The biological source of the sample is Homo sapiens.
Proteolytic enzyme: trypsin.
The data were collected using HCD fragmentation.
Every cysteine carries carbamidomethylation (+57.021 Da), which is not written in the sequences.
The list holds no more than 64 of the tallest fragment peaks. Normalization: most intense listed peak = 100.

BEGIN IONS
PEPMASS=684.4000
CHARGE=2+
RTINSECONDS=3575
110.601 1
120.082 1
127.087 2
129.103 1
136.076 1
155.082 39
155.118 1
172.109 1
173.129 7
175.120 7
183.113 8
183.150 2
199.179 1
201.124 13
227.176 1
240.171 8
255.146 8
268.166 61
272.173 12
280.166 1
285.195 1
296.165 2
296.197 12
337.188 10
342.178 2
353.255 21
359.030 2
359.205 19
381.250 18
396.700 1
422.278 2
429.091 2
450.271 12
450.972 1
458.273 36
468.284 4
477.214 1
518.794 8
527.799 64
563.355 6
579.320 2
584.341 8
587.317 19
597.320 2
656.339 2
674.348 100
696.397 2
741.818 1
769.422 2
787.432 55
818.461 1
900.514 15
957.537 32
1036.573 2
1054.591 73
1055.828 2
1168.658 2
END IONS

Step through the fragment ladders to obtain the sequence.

The precursor at m/z 684.4000, charge 2+, has a neutral mass of 1366.785 Da.

y series, C-terminal end first, starting from the mass of water plus a proton (19.018):
y1 175.120: +156.102 = R
y2 272.173: +97.053 = P
y3 359.205: +87.032 = S
y4 458.273: +99.068 = V
y5 587.317: +129.044 = a mass that would fit E
y6 674.348: +87.031 = S
y7 787.432: +113.084 = L/I
y8 900.514: +113.082 = L/I
y9 957.537: +57.023 = G
y10 1054.591: +97.054 = P
End of the y ladder to MH+: 313.20 = a gap (residues unknown)

The b-ion series, read from the N-terminus, with a start of 1.007 (one proton):
b2 201.124: +200.117 = a gap consistent with L/I + S, or T + V
b? 468.284: +267.160 = a gap (residues unknown)

Between the cleavages of b 201.124 and y 1054.591, by the precursor mass: 113.09 = L/I

So far the sequence reads (200.117 Da)LPGLLS(129.044 Da)VSPR, with masses in place of the unread parts. I and L are not distinguished.

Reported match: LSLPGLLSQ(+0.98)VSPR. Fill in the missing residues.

200.117: LS, 200.116 by calculation
129.044: Q(+0.98), 129.043 by calculation
Whole peptide: calculated 1366.782 Da, measured 1366.785.

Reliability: 99%
Annotated peaks:
  127.087 int(PG-CO)
  155.082 int(PG)
  173.129 a2
  175.120 y1
  183.113 b2-H2O
  199.179 int(LL-CO)
  201.124 b2
  227.176 int(LL)
  255.146 y2-NH3
  268.166 int(LPG)
  272.173 y2
  296.197 b3-H2O
  342.178 y3-NH3
  359.205 y3
  381.250 int(LPGL)
  450.271 b5-H2O
  458.273 y4
  468.284 b5
  518.794 y10-H2O^2+
  527.799 y10^2+
  563.355 b6-H2O
  584.341 y11^2+
  587.317 y5
  656.339 y6-H2O
  674.348 y6
  769.422 y7-H2O
  787.432 y7
  900.514 y8
  957.537 y9
  1036.573 y10-H2O
  1054.591 y10